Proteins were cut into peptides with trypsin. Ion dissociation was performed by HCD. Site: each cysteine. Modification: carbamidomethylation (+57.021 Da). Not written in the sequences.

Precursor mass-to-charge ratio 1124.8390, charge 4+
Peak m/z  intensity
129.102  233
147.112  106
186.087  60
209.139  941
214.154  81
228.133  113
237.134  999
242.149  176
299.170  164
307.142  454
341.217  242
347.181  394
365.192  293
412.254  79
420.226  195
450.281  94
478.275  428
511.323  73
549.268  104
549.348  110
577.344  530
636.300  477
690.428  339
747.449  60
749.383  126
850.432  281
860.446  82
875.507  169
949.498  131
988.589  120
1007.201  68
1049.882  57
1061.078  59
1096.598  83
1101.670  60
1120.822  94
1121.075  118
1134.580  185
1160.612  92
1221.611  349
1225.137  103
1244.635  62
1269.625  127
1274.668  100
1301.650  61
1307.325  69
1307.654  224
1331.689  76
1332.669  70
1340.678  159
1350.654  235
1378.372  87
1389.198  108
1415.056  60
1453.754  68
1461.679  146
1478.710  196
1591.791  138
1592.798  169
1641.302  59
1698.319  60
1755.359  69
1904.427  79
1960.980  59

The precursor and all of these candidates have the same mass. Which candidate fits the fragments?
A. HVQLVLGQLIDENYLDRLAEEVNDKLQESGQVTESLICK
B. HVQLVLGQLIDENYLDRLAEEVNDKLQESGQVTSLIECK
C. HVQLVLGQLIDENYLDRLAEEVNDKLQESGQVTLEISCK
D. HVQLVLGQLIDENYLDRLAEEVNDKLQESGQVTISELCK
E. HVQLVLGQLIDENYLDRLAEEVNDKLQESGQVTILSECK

D - HVQLVLGQLIDENYLDRLAEEVNDKLQESGQVTISELCK.

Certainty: secure
Fragment annotation: 129.102 (y1-18); 147.112 (y1); 186.087 (int. GQ); 209.139 (a2); 214.154 (int. QL-28); 228.133 (int. VQ); 237.134 (b2); 242.149 (int. QL); 299.170 (int. LGQ); 307.142 (y2); 341.217 (int. VQL); 347.181 (b3-18); 365.192 (b3); 412.254 (int. LGQL); 420.226 (y3); 450.281 (a4); 478.275 (b4); 549.268 (y4); 549.348 (a5); 577.344 (b5); 636.300 (y5); 690.428 (b6); 747.449 (b7); 749.383 (y6); 850.432 (y7); 860.446 (y15^2+); 875.507 (b8); 949.498 (y8); 988.589 (b9); 1101.670 (b10); 1134.580 (y10); 1160.612 (b20^2+); 1221.611 (y11); 1225.137 (b21^2+); 1269.625 (y33^3+); 1274.668 (b22^2+); 1307.325 (y34^3+); 1307.654 (y34^3+ isotope); 1331.689 (b23^2+); 1350.654 (y12); 1389.198 (b24^2+); 1453.754 (y38^3+); 1461.679 (y13-17); 1478.710 (y13); 1591.791 (y14); 1592.798 (y14 isotope); 1698.319 (y29^2+)